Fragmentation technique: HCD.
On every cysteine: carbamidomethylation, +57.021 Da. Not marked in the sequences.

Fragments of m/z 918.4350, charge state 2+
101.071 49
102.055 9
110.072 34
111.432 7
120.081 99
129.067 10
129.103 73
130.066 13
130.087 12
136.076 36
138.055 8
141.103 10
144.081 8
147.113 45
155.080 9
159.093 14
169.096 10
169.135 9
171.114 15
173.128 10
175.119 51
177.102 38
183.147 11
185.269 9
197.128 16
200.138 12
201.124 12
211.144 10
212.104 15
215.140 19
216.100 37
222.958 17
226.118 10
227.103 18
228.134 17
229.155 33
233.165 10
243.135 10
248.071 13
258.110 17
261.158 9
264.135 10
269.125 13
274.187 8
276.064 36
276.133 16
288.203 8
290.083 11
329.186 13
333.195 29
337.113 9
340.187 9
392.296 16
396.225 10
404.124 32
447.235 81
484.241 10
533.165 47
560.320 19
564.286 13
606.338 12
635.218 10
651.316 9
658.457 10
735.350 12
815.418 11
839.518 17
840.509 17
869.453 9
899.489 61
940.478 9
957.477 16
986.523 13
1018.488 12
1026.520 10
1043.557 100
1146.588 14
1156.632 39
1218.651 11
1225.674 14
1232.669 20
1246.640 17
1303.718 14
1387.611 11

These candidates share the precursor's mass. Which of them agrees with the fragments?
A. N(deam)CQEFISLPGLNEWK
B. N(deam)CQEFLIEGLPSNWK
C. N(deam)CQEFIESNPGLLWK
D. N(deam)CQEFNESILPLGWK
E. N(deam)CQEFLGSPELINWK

E fits best. Looking at matched b and y ions, we get 8 for A, 9 for B, 8 for C, 7 for D and 12 for E.

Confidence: 99%
Peak assignments:
| m/z | ion |
|---|---|
| 147.113 | y1+ +K |
| 333.195 | y2+ +W |
| 447.235 | y3+ +N |
| 560.320 | y4+ +I |
| 899.489 | y7+ +PEL |
| 986.523 | y8+ +S |
| 1043.557 | y9+ +G |
| 1156.632 | y10+ +L |
| 1303.718 | y11+ +F |
| 276.064 | b2+ +N(deam)C |
| 404.124 | b3+ +Q |
| 533.165 | b4+ +E |
| 129.103 | y1-H2O+ |
| 130.087 | y1-NH3+ |
| 1026.520 | y9-NH3+ |
| 248.071 | a2+ |
| 340.187 | int(PEL) |
| 101.071 | Q immonium |
| 102.055 | E immonium |
| 120.081 | F immonium |
| 159.093 | W immonium |